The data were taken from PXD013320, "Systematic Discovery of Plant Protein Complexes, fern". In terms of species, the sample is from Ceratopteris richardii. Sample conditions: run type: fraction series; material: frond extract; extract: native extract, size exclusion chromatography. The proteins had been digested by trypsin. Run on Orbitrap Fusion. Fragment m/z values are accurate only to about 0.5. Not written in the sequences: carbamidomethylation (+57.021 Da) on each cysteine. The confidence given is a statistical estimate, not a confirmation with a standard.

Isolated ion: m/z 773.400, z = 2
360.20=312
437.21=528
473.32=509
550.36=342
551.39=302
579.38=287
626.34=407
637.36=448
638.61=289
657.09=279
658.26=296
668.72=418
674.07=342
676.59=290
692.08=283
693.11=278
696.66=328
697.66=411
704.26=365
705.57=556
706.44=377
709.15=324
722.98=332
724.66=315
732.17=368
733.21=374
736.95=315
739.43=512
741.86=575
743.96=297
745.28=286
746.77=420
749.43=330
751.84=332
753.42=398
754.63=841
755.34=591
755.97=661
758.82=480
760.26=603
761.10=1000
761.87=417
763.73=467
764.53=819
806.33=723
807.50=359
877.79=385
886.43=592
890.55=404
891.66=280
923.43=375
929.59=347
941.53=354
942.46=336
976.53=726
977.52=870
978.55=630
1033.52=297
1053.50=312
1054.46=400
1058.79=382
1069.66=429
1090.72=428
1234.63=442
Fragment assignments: 626.34 y6+, 739.43 y7+, 886.43 y8+, 1033.52 y9+, 1234.63 y11+, 722.98 y13++, 764.53 prec-H2O++
Assignment: TPISNFFLAGSYTK [fairly high]
Intensity explained: 12%
Cleavages seen: 6 of 13
From protein: Zeta-carotene desaturase (KP509_37G066700, A0A8T2Q9I9)
Residues: 538-551
Measured neutral mass: 1544.785 Da
Order taken from the database: P2-I3, S4-N5, A9-K14